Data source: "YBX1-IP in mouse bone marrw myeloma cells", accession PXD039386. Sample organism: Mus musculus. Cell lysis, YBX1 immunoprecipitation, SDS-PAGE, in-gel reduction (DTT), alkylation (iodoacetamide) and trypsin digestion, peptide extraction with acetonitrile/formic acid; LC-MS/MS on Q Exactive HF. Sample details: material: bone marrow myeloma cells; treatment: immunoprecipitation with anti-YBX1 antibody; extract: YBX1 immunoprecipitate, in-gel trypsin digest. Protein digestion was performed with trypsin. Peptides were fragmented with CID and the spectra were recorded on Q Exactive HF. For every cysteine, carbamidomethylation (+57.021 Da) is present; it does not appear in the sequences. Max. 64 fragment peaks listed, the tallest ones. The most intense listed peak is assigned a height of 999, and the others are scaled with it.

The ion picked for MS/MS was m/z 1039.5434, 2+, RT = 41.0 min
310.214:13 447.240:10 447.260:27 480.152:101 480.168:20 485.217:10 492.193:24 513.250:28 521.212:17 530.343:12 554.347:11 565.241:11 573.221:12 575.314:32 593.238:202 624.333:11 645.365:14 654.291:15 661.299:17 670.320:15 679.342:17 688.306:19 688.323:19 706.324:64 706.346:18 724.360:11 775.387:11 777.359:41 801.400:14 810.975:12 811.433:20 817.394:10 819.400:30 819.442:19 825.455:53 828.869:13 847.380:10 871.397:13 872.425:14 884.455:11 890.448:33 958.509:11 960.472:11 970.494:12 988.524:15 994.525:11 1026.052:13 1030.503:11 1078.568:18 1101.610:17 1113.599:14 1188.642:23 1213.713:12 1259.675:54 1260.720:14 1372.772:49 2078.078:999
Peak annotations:
* 447.260 = y5
* 575.314 = y7
* 825.455 = y9
* 988.524 = y10
* 1101.610 = y11
* 1188.642 = y12
* 1259.675 = y13
* 1372.772 = y14
* 480.152 = b3
* 593.238 = b4
* 706.324 = b5
* 819.400 = b6
* 890.448 = b7
* 688.306 = b5-H2O
* 801.400 = b6-H2O
* 872.425 = b7-H2O
* 565.241 = a4
* 2078.078 = p
* 492.193 = int. CW(diox)L
Possible identities:
1. TCW(diox)LILASIYHLGAAGATK (confidence 90%)
Mods: dioxidation on W3
Formula: C94H148N24O27S
Calculated mass: 2077.0666 Da
Backbone bonds with an ion: 10 of 18
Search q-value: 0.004
Protein: Unconventional myosin-XVIIIa (Myo18a, Q9JMH9)
Protein positions: 661-679
Organism: Mus musculus
Residues the ladder does not order: T1-W3, H11-L12, G13-A14, A15-K19